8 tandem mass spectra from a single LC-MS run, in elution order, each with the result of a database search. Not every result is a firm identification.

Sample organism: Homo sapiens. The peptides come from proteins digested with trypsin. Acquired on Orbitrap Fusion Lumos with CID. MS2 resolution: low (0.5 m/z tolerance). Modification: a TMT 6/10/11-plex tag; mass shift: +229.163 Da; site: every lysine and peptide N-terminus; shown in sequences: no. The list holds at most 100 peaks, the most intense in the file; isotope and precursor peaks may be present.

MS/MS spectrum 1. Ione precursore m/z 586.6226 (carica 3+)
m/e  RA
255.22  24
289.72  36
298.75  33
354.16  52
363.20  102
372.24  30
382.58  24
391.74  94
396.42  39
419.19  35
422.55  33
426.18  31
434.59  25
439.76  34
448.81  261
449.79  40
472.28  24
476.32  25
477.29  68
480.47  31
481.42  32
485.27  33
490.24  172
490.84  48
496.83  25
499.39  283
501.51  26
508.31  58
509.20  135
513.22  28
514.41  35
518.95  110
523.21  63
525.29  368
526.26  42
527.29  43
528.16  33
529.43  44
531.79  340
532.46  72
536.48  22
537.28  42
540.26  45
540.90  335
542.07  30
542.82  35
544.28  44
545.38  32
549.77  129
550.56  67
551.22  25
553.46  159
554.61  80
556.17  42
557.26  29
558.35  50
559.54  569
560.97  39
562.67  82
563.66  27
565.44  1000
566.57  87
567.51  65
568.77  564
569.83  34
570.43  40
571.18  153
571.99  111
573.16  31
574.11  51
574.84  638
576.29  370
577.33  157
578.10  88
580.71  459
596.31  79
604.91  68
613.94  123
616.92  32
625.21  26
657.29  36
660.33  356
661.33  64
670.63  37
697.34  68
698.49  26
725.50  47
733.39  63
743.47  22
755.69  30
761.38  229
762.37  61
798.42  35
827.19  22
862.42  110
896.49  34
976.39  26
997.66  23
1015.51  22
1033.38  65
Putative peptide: AAHSEGNTTAGLD(-h2o)M(ox)R (70%); AAHSEGNTT(-h2o)AGLDM(ox)R (10%)
The site of the modification is ambiguous.
Neutral mass: 1756.846 Da
Identified fragments (first sequence):
- y3, 419.19
- y6, 660.33
- y7, 761.38
- y8, 862.42
- y9, 976.39
- y10, 1033.38
- b2, 372.24
- b4, 596.31
- b5++, 363.20
- b6++, 391.74
- b7, 896.49
- b7++, 448.81
- b8++, 499.39
- b9++, 549.77
- b11++, 613.94
- y5-H2O, 571.18
- b8-H2O++, 490.24
- b9-H2O++, 540.90
- b10-H2O++, 576.29
- b3 or y10-NH3++, 509.20
- parent-H2O+++, 580.71
- y7 13C, 762.37

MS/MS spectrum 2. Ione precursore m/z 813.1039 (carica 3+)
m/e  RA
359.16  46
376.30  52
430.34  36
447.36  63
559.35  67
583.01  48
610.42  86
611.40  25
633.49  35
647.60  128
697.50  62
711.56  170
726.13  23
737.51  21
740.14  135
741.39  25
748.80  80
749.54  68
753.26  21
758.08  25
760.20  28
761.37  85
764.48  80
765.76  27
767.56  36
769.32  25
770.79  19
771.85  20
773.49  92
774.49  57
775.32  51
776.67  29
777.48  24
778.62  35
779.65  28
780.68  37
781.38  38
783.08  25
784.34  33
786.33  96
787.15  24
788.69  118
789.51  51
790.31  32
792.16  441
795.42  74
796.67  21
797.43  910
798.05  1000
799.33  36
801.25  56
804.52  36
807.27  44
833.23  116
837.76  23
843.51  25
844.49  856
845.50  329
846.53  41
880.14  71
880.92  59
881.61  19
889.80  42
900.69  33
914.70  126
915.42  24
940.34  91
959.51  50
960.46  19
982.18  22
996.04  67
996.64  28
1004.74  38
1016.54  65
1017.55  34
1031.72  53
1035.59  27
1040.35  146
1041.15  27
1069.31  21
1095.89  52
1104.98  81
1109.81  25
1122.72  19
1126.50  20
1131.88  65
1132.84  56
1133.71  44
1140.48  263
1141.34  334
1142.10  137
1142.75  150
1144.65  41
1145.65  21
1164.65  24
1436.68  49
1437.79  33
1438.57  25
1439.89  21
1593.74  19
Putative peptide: EAETFKEQGN(deam)AYYAK (99%)
Modifications: deamidation on N10; Chemical formula: C102[13C]12H172N21[15N]3O34; Monoisotopic mass: 2436.2781 Da; Neutral mass: 2436.290 Da
Identified fragments:
- y1, 376.30
- y2, 447.36
- y3, 610.42
- y4, 773.49
- y5, 844.49
- y6, 959.51
- y7, 1016.54
- y8, 1144.65
- y12++, 940.34
- y13++, 1004.74
- y14++, 1040.35
- b1, 359.16
- b3, 559.35
- b6, 1164.65
- b7++, 647.60
- b8++, 711.56
- b9++, 740.14
- b10, 1593.74
- b10++, 797.43
- b11++, 833.23
- b12++, 914.70
- b10-H2O++, 788.69
- y3 13C, 611.40
- y4 13C, 774.49
- y5 13C, 845.50
- y6 13C, 960.46
- y7 13C, 1017.55
- y8 13C, 1145.65

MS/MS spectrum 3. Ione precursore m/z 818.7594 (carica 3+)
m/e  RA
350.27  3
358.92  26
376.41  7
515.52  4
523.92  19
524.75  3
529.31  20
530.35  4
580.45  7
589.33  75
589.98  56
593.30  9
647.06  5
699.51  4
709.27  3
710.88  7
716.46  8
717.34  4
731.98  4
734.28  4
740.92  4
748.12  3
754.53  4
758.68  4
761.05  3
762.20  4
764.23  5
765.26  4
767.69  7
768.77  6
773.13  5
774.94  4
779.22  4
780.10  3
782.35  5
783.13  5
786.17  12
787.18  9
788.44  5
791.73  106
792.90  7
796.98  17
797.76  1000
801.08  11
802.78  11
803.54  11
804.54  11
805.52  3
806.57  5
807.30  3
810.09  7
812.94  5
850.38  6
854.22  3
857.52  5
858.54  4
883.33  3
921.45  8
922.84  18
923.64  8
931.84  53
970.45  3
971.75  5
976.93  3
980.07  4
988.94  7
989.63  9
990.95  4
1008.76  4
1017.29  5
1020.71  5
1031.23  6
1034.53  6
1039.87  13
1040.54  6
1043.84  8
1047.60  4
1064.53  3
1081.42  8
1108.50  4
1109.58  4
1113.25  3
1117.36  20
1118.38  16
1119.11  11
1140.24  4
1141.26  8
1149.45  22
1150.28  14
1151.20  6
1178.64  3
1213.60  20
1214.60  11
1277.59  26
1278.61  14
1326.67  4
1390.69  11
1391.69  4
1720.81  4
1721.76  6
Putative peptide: M(ox)TDQEAIQDLW(diox)QWRK (25%); M(ox)TDQEAIQDLWQW(diox)RK (15%)
The site of the modification is ambiguous.
Neutral mass: 2453.256 Da
Identified fragments (first sequence):
- y6++, 589.33
- y12++, 931.84
- b9, 1277.59
- b9 13C, 1278.61

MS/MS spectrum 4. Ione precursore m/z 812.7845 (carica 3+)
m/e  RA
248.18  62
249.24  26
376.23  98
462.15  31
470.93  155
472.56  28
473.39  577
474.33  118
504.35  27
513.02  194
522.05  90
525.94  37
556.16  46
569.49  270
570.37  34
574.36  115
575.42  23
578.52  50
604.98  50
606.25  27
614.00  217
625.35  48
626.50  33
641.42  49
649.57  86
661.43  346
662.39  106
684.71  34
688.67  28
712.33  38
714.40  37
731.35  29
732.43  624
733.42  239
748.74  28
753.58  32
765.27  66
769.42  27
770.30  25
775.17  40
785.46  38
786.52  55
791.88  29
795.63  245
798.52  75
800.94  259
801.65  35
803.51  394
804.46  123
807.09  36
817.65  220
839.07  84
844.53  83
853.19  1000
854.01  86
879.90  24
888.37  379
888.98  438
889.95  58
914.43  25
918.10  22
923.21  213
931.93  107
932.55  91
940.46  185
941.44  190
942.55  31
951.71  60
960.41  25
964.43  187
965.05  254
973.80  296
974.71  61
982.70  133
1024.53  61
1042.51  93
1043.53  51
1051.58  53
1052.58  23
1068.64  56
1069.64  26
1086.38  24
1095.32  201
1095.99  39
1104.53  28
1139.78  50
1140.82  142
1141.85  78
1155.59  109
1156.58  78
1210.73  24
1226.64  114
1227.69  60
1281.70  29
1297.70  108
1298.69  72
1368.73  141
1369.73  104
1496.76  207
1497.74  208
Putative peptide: QAAASATQ(-nh3)TIAAAQHAASTPK (60%); Q(-nh3)AAASATQTIAAAQHAASTPK (10%)
The site of the modification is ambiguous.
Neutral mass: 2435.332 Da
Identified fragments (first sequence):
- y1, 376.23
- y2, 473.39
- y3, 574.36
- y4, 661.43
- y5, 732.43
- y6, 803.51
- y7, 940.46
- y7++, 470.93
- y8, 1068.64
- y10, 1210.73
- y11, 1281.70
- b8, 941.44
- b9, 1042.51
- b10, 1155.59
- b11, 1226.64
- b11++, 614.00
- b12, 1297.70
- b12++, 649.57
- b13, 1368.73
- b14, 1496.76
- b15++, 817.65
- b16++, 853.19
- b17++, 888.37
- b18++, 931.93
- b19++, 982.70
- y5-H2O, 714.40
- y6-H2O, 785.46
- y8-NH3, 1051.58
- b6-NH3, 712.33
- b9-H2O, 1024.53
- b10-H2O++, 569.49
- b18-H2O++, 923.21
- y2 13C, 474.33
- y3 13C, 575.42
- y4 13C, 662.39
- y5 13C, 733.42
- y6 13C, 804.46
- b8 13C, 942.55
- b9 13C, 1043.53
- y8-NH3 13C, 1052.58
- y8 13C, 1069.64
- b10 13C, 1156.58
- b11 13C, 1227.69
- b12 13C, 1298.69
- b13 13C, 1369.73
- b14 13C, 1497.74

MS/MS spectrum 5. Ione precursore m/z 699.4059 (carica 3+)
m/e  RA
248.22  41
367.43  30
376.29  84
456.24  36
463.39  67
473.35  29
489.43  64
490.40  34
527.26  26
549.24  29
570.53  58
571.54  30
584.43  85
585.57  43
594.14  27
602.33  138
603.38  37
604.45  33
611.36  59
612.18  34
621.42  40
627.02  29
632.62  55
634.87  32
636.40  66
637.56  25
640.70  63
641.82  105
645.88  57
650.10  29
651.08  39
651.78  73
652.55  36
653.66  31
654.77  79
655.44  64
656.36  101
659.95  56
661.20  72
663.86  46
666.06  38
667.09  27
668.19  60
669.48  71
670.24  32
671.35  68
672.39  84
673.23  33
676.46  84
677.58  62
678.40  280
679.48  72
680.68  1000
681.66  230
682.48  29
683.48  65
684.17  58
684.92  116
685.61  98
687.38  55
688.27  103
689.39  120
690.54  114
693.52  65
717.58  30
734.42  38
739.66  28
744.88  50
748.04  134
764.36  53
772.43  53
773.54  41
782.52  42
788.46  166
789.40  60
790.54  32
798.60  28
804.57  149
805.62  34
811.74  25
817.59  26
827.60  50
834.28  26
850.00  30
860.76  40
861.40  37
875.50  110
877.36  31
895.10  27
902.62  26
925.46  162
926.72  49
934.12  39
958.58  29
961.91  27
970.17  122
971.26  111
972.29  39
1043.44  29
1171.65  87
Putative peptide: LLQM(diox)QPAQHGEIIK (90%)
Modifications: dioxidation on M4; Chemical formula: C87[13C]8H160N22[15N]2O26S; Monoisotopic mass: 2095.1865 Da; Neutral mass: 2095.196 Da
Identified fragments:
- y1, 376.29
- y2, 489.43
- y5, 788.46
- y6, 925.46
- y9++, 611.36
- b3, 584.43
- b5, 875.50
- b8, 1171.65
- b12++, 804.57
- y3 or y9-H2O++, 602.33
- b11++ or y11-H2O++, 748.04
- b3 13C, 585.57
- y5 13C, 789.40

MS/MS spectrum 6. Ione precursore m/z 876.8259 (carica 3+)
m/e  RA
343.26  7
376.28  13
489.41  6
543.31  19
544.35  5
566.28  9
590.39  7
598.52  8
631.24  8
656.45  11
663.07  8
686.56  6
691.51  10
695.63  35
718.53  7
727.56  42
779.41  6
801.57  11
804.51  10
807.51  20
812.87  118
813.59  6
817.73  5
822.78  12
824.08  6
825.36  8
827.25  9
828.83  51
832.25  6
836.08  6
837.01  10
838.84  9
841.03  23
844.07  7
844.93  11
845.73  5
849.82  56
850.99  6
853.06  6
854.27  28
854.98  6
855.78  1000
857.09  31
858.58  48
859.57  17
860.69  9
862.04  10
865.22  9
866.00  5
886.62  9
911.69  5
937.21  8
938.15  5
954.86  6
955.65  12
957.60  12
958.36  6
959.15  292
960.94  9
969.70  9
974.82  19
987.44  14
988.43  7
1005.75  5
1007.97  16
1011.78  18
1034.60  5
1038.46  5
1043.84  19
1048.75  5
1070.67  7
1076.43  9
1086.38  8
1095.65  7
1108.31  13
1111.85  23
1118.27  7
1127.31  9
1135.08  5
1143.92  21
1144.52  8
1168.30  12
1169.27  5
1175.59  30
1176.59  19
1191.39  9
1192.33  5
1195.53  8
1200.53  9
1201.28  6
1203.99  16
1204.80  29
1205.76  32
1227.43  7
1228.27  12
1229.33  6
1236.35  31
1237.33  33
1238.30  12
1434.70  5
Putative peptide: LAEISDVW(diox)EEM(ox)KTTLK (40%)
Neutral mass: 2627.456 Da
Identified fragments:
- y8++, 727.56
- y15++, 1143.92
- b6, 858.58
- b8, 1175.59
- b6 13C, 859.57
- b8 13C, 1176.59

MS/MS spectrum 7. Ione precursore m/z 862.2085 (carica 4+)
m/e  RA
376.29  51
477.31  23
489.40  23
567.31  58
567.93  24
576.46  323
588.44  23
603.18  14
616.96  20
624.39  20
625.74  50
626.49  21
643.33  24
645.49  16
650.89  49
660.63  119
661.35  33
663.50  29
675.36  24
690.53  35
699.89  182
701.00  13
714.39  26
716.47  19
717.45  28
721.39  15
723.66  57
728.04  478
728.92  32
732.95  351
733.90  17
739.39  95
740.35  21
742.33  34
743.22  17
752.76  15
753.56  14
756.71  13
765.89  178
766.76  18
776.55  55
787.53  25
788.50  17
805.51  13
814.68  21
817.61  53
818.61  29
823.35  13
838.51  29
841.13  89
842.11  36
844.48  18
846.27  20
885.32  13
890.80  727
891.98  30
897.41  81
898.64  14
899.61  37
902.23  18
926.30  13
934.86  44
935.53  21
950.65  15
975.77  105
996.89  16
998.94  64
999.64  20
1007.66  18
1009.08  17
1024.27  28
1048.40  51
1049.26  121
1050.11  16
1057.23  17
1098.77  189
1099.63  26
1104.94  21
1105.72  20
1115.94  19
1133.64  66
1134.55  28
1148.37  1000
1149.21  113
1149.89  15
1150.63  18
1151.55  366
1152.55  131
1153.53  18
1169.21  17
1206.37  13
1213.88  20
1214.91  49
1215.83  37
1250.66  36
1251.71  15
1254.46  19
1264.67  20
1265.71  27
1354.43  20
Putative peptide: DIM(diox)SIYKEPPPGMFVVPDTVDM(ox)TK (60%); DIMSIYKEPPPGM(diox)FVVPDTVDM(ox)TK (25%)
The site of the modification is ambiguous.
Neutral mass: 3444.805 Da
Identified fragments (first sequence):
- y1, 376.29
- y2, 477.31
- y3, 624.39
- y4, 739.39
- y5, 838.51
- y8, 1151.55
- y8++, 576.46
- y9, 1250.66
- b13++, 975.77
- b14++, 1049.26
- b15++, 1098.77
- b16++, 1148.37
- b20++, 1354.43
- y8-H2O, 1133.64
- y4 13C, 740.35
- y8 13C, 1152.55
- y9 13C, 1251.71

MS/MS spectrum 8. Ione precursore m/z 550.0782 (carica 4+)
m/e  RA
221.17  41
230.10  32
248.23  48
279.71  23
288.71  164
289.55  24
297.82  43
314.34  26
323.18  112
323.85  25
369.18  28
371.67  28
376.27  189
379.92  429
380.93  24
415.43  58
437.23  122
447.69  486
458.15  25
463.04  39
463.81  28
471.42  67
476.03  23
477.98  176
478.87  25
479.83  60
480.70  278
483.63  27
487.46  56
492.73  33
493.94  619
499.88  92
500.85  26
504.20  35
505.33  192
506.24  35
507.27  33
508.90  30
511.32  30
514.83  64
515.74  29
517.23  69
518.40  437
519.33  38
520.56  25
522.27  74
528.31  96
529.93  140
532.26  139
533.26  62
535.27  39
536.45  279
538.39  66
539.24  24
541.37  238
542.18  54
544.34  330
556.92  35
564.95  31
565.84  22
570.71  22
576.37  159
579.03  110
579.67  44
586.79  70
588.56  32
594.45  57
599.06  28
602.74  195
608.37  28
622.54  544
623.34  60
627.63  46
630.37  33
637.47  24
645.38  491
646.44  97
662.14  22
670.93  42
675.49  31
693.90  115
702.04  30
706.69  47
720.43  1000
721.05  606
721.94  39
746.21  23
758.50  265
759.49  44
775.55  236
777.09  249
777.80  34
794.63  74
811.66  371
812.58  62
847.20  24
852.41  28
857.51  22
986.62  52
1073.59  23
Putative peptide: IHFPLATYAPVIS(-h2o)AEK (90%)
Modifications: dehydration on S13; Chemical formula: C100[13C]8H167N21[15N]2O25; Monoisotopic mass: 2196.2713 Da; Neutral mass: 2196.284 Da
Identified fragments:
- y1, 376.27
- y2, 505.33
- y3, 576.37
- y3++, 288.71
- y4, 645.38
- y4++, 323.18
- y5, 758.50
- y5++, 379.92
- y6, 857.51
- y7++, 477.98
- b9++, 622.54
- b10++, 670.93
- b11++, 720.43
- b13++, 811.66
- b12++ or y13-H2O++, 777.09
- y2 13C, 506.24
- y4 13C, 646.44
- y5 13C, 759.49